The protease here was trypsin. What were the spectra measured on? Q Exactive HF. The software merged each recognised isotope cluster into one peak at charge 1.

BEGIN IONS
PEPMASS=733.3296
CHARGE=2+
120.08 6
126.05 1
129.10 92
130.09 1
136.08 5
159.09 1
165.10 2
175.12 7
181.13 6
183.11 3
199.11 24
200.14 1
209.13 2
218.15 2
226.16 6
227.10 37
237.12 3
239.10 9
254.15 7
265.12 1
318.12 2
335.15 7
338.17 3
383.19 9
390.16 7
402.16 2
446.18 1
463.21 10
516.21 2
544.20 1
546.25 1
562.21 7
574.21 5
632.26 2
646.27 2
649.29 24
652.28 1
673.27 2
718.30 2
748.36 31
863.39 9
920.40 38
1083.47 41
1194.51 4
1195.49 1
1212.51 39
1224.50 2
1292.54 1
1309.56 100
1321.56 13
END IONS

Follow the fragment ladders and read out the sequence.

Since the precursor at m/z 733.3296 has charge 2+, its neutral mass is 1464.645 Da.

y ions, from the C-terminus, starting at water plus a proton (19.018):
y1 175.12: +156.10 = R
y2 335.15: +160.03 = C(+57.02)
y3 463.21: +128.06 = Q
y4 649.29: +186.08 = W
y5 748.36: +99.07 = V
y6 863.39: +115.03 = D
y7 920.40: +57.01 = G
y8 1083.47: +163.07 = Y
y9 1212.51: +129.04 = E
y10 1309.56: +97.05 = P
End of the y ladder to MH+: 156.09 = V with the terminal +57.02

b ladder from the N-terminus, baseline proton = 1.007:
b2 254.15: +253.14 = possibly P + R
b3 383.19: +129.04 = E
b4 546.25: +163.06 = Y
b6 718.30: +172.05 = possibly D + G

This spectrum was matched to [+57.0215]-VPEYGDVWQC[+57.0215]R, which has a computed mass of 1464.646 Da.

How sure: 85%
Peak identities:
129.10 a1
136.08 Imm-Y
159.09 Imm-W
175.12 y1
199.11 int. PE-CO
226.16 a2
227.10 int. PE
254.15 b2
318.12 y2-NH3
335.15 y2
383.19 b3
390.16 int. PEY
446.18 y3-NH3
463.21 y3
546.25 b4
632.26 y4-NH3
649.29 y4
718.30 b6
748.36 y5
863.39 y6
920.40 y7
1083.47 y8
1194.51 y9-H2O
1195.49 y9-NH3
1212.51 y9
1292.54 y10-NH3
1309.56 y10